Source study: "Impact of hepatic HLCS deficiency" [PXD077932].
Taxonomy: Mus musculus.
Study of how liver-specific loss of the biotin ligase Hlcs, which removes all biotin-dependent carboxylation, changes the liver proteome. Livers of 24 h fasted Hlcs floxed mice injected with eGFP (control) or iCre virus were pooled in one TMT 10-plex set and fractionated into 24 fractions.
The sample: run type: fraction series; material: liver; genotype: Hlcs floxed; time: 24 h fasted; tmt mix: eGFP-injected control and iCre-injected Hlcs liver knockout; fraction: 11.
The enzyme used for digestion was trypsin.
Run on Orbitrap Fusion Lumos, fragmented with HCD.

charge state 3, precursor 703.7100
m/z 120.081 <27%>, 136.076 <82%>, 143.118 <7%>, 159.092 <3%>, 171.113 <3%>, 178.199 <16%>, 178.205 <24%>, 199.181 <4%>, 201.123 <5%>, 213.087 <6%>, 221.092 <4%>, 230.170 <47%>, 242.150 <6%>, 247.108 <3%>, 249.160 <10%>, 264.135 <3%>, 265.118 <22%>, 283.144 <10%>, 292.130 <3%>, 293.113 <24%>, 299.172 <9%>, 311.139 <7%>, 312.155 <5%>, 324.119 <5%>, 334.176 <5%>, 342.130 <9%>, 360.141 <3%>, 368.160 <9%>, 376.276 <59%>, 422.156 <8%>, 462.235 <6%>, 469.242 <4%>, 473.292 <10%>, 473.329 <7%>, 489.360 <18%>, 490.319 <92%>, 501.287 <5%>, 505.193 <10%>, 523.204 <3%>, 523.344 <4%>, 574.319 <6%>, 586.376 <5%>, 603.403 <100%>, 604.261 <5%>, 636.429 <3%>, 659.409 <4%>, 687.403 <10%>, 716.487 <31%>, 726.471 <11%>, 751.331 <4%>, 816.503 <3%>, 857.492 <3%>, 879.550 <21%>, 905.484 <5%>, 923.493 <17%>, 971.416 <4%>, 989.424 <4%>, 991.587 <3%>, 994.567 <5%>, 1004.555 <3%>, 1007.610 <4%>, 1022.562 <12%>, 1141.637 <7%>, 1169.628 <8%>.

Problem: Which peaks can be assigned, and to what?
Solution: 120.081: Imm-F, 136.076: Imm-Y, 143.118: internal GL-CO, 171.113: internal GL, 201.123: internal TV, 221.092: internal YG, 230.170: tag ion, 242.150: internal LQ, 264.135: internal QY-CO, 265.118: a2+, 283.144: internal FY-CO, 292.130: internal QY, 293.113: b2+, 299.172: internal GLQ, 311.139: internal FY, 334.176: internal YGL, 342.130: internal EET-H2O, 360.141: internal EET, 368.160: internal FYG, 376.276: y1+, 422.156: b3+, 462.235: internal YGLQ, 473.292: y2-NH3+, 490.319: y2+, 505.193: b4-H2O+, 523.204: b4+, 586.376: y3-NH3+, 603.403: y3+, 604.261: b5-H2O+, 716.487: y4+, 751.331: b6-H2O+, 879.550: y5+, 971.416: b8-H2O+, 989.424: b8+, 1007.610: y6+

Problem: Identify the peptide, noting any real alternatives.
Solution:
#1 YEETVFYGLQYILNK(tmt) (confident)

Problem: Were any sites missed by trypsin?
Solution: Missed cleavages: none.

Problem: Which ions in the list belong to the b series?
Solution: b2, b3, b4 and b8.

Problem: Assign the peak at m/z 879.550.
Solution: The ion observed at m/z 879.550 is y5+. It represents the last 5 residues (YILNK), charge 1+.

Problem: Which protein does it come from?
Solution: Nicotinamide phosphoribosyltransferase (Nampt, Q99KQ4), residues 54 to 68.